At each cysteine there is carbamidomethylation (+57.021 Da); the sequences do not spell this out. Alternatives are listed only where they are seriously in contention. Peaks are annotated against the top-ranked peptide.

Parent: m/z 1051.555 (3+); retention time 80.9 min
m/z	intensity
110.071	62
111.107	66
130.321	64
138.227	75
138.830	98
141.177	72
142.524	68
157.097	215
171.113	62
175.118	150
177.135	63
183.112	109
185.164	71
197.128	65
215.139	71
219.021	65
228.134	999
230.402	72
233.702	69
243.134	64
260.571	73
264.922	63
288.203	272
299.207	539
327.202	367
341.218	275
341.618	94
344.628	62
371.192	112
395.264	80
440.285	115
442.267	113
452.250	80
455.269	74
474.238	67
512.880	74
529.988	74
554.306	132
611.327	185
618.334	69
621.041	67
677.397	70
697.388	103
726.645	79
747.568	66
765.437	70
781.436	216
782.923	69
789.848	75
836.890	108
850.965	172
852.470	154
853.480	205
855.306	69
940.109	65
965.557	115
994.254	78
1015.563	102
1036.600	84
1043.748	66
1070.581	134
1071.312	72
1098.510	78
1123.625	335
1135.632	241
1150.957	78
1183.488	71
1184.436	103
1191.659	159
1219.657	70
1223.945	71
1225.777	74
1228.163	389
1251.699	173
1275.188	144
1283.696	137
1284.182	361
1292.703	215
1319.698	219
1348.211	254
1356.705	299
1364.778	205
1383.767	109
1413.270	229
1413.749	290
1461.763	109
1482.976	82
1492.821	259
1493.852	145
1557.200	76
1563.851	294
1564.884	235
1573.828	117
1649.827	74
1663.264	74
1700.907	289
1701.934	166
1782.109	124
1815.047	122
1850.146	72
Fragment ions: 175.118 y1 +R, 288.203 y2 +I, 554.306 y4 +HE, 611.327 y5 +G, 781.436 y7 +GL, 852.470 y8 +A, 965.557 y9 +L, 1036.600 y10 +A, 1251.699 y12 +QS, 1364.778 y13 +L, 1492.821 y14 +Q, 1563.851 y15 +A, 1700.907 y16 +H, 850.965 y16^2, 1135.632 y21^2, 1228.163 y23^2 +GQ, 1356.705 y25^2 +EQ, 1413.270 y26^2 +L, 157.097 b2 +VG, 228.134 b3 +A, 327.202 b4 +V, 440.285 b5 +L, 697.388 b7 +EQ, 1123.625 b11, 1070.581 y20-NH3^2, 1283.696 y24-NH3^2, 1348.211 y25-NH3^2, 1219.657 b12-H2O, 299.207 a4, 171.113 AV internal, 197.128 TL-H2O internal, 215.139 TL internal, 243.134 LE internal, 341.218 GAVL internal, 371.192 LEQ internal, 110.071 immonium H, 853.480 y8+i
Best hit: VGAVLEQGQLQNTLHAQLQSALAGLGHEIR with an M+1 precursor
P(correct): 0.75
Alternative assignments: VGAVLEQ(+0.98)GQLQNTLHAQLQSALAGLGHEIR (confidence 0.10); anything else (confidence 0.15)
A deamidated peptide is hard to tell from a heavier isotope of the unmodified one.
Taxon: Homo sapiens
Observed mass: 3151.643 Da (M+1 peak)

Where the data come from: The sample was obtained from Homo sapiens. The sample: clinical group: histologically normal; time: adult; material: platelets; extract: SDS-PAGE gel protein fractionation; method: gel fractionation, LTQ Orbitrap Elite; fraction: 07. Enzyme: trypsin. Fragmentation was carried out by HCD.